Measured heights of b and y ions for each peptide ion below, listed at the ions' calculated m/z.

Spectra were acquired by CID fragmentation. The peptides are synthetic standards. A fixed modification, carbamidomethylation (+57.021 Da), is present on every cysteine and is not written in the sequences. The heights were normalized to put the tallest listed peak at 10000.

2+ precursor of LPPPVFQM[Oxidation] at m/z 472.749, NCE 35
peak_mz 166.053 | h 3323 | id y1
peak_mz 211.144 | h 1028 | id b2
peak_mz 294.112 | h 2018 | id y2
peak_mz 308.197 | h 1490 | id b3
peak_mz 405.250 | h 460 | id b4
peak_mz 441.180 | h 10000 | id y3
peak_mz 504.318 | h 7979 | id b5
peak_mz 540.249 | h 226 | id y4
peak_mz 637.301 | h 572 | id y5
peak_mz 651.386 | h 4072 | id b6
peak_mz 734.354 | h 1171 | id y6
peak_mz 779.445 | h 7261 | id b7
peak_mz 831.407 | h 129 | id y7

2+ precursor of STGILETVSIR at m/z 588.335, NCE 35
peak_mz 175.119 | h 603 | id y1
peak_mz 189.087 | h 291 | id b2
peak_mz 246.108 | h 572 | id b3
peak_mz 288.179 | h 2725 | id y5^2
peak_mz 288.203 | h 2725 | id y2
peak_mz 359.193 | h 2059 | id b4
peak_mz 375.235 | h 2903 | id y3
peak_mz 409.243 | h 1066 | id y7^2
peak_mz 465.785 | h 111 | id y8^2
peak_mz 472.277 | h 1556 | id b5
peak_mz 474.303 | h 1459 | id y4
peak_mz 494.295 | h 789 | id y9^2
peak_mz 544.819 | h 271 | id y10^2
peak_mz 575.351 | h 2793 | id y5
peak_mz 601.319 | h 525 | id b6
peak_mz 702.367 | h 641 | id b7
peak_mz 704.394 | h 5522 | id y6
peak_mz 801.435 | h 991 | id b8
peak_mz 817.478 | h 10000 | id y7
peak_mz 888.467 | h 1941 | id b9
peak_mz 930.562 | h 425 | id y8
peak_mz 987.583 | h 2117 | id y9
peak_mz 1001.551 | h 1376 | id b10
peak_mz 1088.631 | h 10 | id y10

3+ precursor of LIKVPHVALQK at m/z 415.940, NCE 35
peak_mz 138.089 | h 2 | id y2^2
peak_mz 147.113 | h 119 | id y1
peak_mz 178.139 | h 13 | id b3^2
peak_mz 227.175 | h 1004 | id b2
peak_mz 230.150 | h 3 | id y4^2
peak_mz 275.171 | h 49 | id y2
peak_mz 276.199 | h 22 | id b5^2
peak_mz 279.684 | h 76 | id y5^2
peak_mz 344.729 | h 1671 | id b6^2
peak_mz 348.214 | h 452 | id y6^2
peak_mz 355.270 | h 42 | id b3
peak_mz 388.255 | h 208 | id y3
peak_mz 394.263 | h 455 | id b7^2
peak_mz 396.740 | h 1294 | id y7^2
peak_mz 429.782 | h 134 | id b8^2
peak_mz 446.274 | h 747 | id y8^2
peak_mz 454.339 | h 123 | id b4
peak_mz 459.293 | h 1102 | id y4
peak_mz 486.324 | h 202 | id b9^2
peak_mz 510.322 | h 10000 | id y9^2
peak_mz 550.353 | h 394 | id b10^2
peak_mz 551.392 | h 111 | id b5
peak_mz 558.361 | h 1261 | id y5
peak_mz 566.864 | h 1484 | id y10^2
peak_mz 688.450 | h 226 | id b6
peak_mz 695.420 | h 62 | id y6
peak_mz 787.519 | h 33 | id b7
peak_mz 792.473 | h 1370 | id y7
peak_mz 858.556 | h 20 | id b8
peak_mz 891.541 | h 221 | id y8
peak_mz 971.640 | h 17 | id b9

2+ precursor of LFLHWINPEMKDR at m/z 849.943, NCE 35
peak_mz 261.160 | h 312 | id b2
peak_mz 290.146 | h 387 | id y2
peak_mz 374.244 | h 163 | id b3
peak_mz 388.192 | h 22 | id y6^2
peak_mz 405.737 | h 33 | id b6^2
peak_mz 418.241 | h 302 | id y3
peak_mz 445.213 | h 84 | id y7^2
peak_mz 501.755 | h 23 | id y8^2
peak_mz 511.285 | h 1936 | id b8^2
peak_mz 511.303 | h 1936 | id b4
peak_mz 549.281 | h 1418 | id y4
peak_mz 594.795 | h 545 | id y9^2
peak_mz 641.326 | h 47 | id b10^2
peak_mz 663.325 | h 7642 | id y10^2
peak_mz 678.324 | h 275 | id y5
peak_mz 697.382 | h 4500 | id b5
peak_mz 705.374 | h 56 | id b11^2
peak_mz 719.867 | h 3916 | id y11^2
peak_mz 762.887 | h 201 | id b12^2
peak_mz 775.377 | h 5669 | id y6
peak_mz 793.401 | h 1075 | id y12^2
peak_mz 810.466 | h 4104 | id b6
peak_mz 889.420 | h 7480 | id y7
peak_mz 924.509 | h 2424 | id b7
peak_mz 1002.504 | h 10000 | id y8
peak_mz 1021.562 | h 106 | id b8
peak_mz 1150.604 | h 765 | id b9
peak_mz 1188.583 | h 8838 | id y9
peak_mz 1281.645 | h 258 | id b10
peak_mz 1325.642 | h 1434 | id y10
peak_mz 1409.740 | h 248 | id b11
peak_mz 1438.726 | h 200 | id y11
peak_mz 1524.767 | h 1279 | id b12

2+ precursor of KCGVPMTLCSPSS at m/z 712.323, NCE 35
peak_mz 289.133 | h 429 | id b2
peak_mz 290.135 | h 1671 | id y3
peak_mz 337.162 | h 34 | id b6^2
peak_mz 346.154 | h 125 | id b3
peak_mz 377.167 | h 823 | id y4
peak_mz 444.228 | h 217 | id b8^2
peak_mz 445.223 | h 6104 | id b4
peak_mz 524.243 | h 221 | id b9^2
peak_mz 537.197 | h 1311 | id y5
peak_mz 542.276 | h 496 | id b5
peak_mz 616.285 | h 610 | id b11^2
peak_mz 650.281 | h 1340 | id y6
peak_mz 659.801 | h 1941 | id b12^2
peak_mz 673.316 | h 1472 | id b6
peak_mz 751.329 | h 916 | id y7
peak_mz 774.364 | h 1226 | id b7
peak_mz 882.370 | h 186 | id y8
peak_mz 887.448 | h 2175 | id b8
peak_mz 979.422 | h 10000 | id y9
peak_mz 1047.478 | h 1853 | id b9
peak_mz 1078.491 | h 153 | id y10
peak_mz 1134.510 | h 2830 | id b10
peak_mz 1135.512 | h 1907 | id y11

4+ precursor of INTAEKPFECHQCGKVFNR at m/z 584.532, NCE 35
peak_mz 175.119 | h 36 | id y1
peak_mz 218.619 | h 15 | id y3^2
peak_mz 221.803 | h 18 | id y5^3
peak_mz 228.134 | h 332 | id b2
peak_mz 268.153 | h 62 | id y4^2
peak_mz 289.162 | h 14 | id y2
peak_mz 294.153 | h 29 | id y7^3
peak_mz 329.182 | h 139 | id b3
peak_mz 332.200 | h 27 | id y5^2
peak_mz 382.526 | h 124 | id y9^3
peak_mz 400.219 | h 90 | id b4
peak_mz 435.869 | h 693 | id y10^3
peak_mz 436.230 | h 693 | id y3
peak_mz 440.727 | h 64 | id y7^2
peak_mz 443.208 | h 58 | id b11^3
peak_mz 451.243 | h 37 | id b8^2
peak_mz 478.884 | h 102 | id y11^3
peak_mz 504.756 | h 204 | id y8^2
peak_mz 515.764 | h 97 | id b9^2
peak_mz 527.906 | h 759 | id y12^3
peak_mz 529.262 | h 209 | id b5
peak_mz 535.299 | h 347 | id y4
peak_mz 539.238 | h 207 | id b13^3
peak_mz 558.245 | h 449 | id b14^3
peak_mz 560.257 | h 630 | id y13^3
peak_mz 573.285 | h 819 | id y9^2
peak_mz 633.966 | h 156 | id b16^3
peak_mz 645.970 | h 1166 | id y15^3
peak_mz 653.301 | h 271 | id y10^2
peak_mz 657.357 | h 120 | id b6
peak_mz 663.394 | h 98 | id y5
peak_mz 664.309 | h 210 | id b11^2
peak_mz 669.649 | h 3069 | id y16^3
peak_mz 703.332 | h 10000 | id y17^3
peak_mz 717.822 | h 132 | id y11^2
peak_mz 720.415 | h 85 | id y6
peak_mz 721.003 | h 108 | id b18^3
peak_mz 728.338 | h 244 | id b12^2
peak_mz 741.346 | h 3284 | id y18^3
peak_mz 754.409 | h 104 | id b7
peak_mz 791.356 | h 79 | id y12^2
peak_mz 808.353 | h 49 | id b13^2
peak_mz 836.864 | h 106 | id b14^2
peak_mz 839.883 | h 854 | id y13^2
peak_mz 880.446 | h 48 | id y7
peak_mz 900.911 | h 89 | id b15^2
peak_mz 901.478 | h 89 | id b8
peak_mz 903.930 | h 104 | id y14^2
peak_mz 950.446 | h 20 | id b16^2
peak_mz 1003.970 | h 12 | id y16^2
peak_mz 1008.504 | h 14 | id y8
peak_mz 1023.980 | h 17 | id b17^2
peak_mz 1030.520 | h 62 | id b9
peak_mz 1054.494 | h 2 | id y17^2
peak_mz 1081.001 | h 5 | id b18^2
peak_mz 1111.515 | h 5 | id y18^2
peak_mz 1190.551 | h 6 | id b10
peak_mz 1327.610 | h 2 | id b11
peak_mz 1581.705 | h 1 | id y12

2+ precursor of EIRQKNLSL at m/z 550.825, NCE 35
peak_mz 243.134 | h 164 | id b2
peak_mz 264.150 | h 13 | id b4^2
peak_mz 287.682 | h 34 | id y5^2
peak_mz 328.198 | h 209 | id b5^2
peak_mz 332.218 | h 320 | id y3
peak_mz 351.711 | h 8 | id y6^2
peak_mz 429.761 | h 1019 | id y7^2
peak_mz 446.261 | h 294 | id y4
peak_mz 485.277 | h 2971 | id b8^2
peak_mz 486.303 | h 10000 | id y8^2
peak_mz 527.294 | h 1212 | id b4
peak_mz 574.356 | h 318 | id y5
peak_mz 655.389 | h 2837 | id b5
peak_mz 702.414 | h 287 | id y6
peak_mz 769.432 | h 1406 | id b6
peak_mz 858.516 | h 505 | id y7
peak_mz 882.516 | h 1218 | id b7
peak_mz 969.548 | h 75 | id b8
peak_mz 971.600 | h 13 | id y8

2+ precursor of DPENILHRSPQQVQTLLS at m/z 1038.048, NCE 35
peak_mz 332.218 | h 13 | id y3
peak_mz 342.130 | h 23 | id b3
peak_mz 433.266 | h 28 | id y4
peak_mz 456.173 | h 122 | id b4
peak_mz 531.770 | h 21 | id b9^2
peak_mz 561.324 | h 98 | id y5
peak_mz 569.257 | h 246 | id b5
peak_mz 580.296 | h 9 | id b10^2
peak_mz 628.852 | h 14 | id y11^2
peak_mz 644.326 | h 12 | id b11^2
peak_mz 660.393 | h 60 | id y6
peak_mz 682.341 | h 253 | id b6
peak_mz 697.381 | h 31 | id y12^2
peak_mz 708.355 | h 260 | id b12^2
peak_mz 753.923 | h 35 | id y13^2
peak_mz 757.889 | h 490 | id b13^2
peak_mz 788.451 | h 75 | id y7
peak_mz 810.465 | h 74 | id y14^2
peak_mz 819.400 | h 514 | id b7
peak_mz 821.918 | h 955 | id b14^2
peak_mz 867.487 | h 600 | id y15^2
peak_mz 872.442 | h 848 | id b15^2
peak_mz 916.510 | h 50 | id y8
peak_mz 928.984 | h 3625 | id b16^2
peak_mz 975.501 | h 740 | id b8
peak_mz 980.534 | h 10000 | id y17^2
peak_mz 985.526 | h 6030 | id b17^2
peak_mz 1013.563 | h 420 | id y9
peak_mz 1062.533 | h 502 | id b9
peak_mz 1100.595 | h 268 | id y10
peak_mz 1159.585 | h 40 | id b10
peak_mz 1256.696 | h 852 | id y11
peak_mz 1287.644 | h 175 | id b11
peak_mz 1393.755 | h 690 | id y12
peak_mz 1415.703 | h 280 | id b12
peak_mz 1506.839 | h 288 | id y13
peak_mz 1514.771 | h 486 | id b13
peak_mz 1619.923 | h 45 | id y14
peak_mz 1642.830 | h 45 | id b14
peak_mz 1733.966 | h 23 | id y15
peak_mz 1743.877 | h 10 | id b15
peak_mz 1863.008 | h 1 | id y16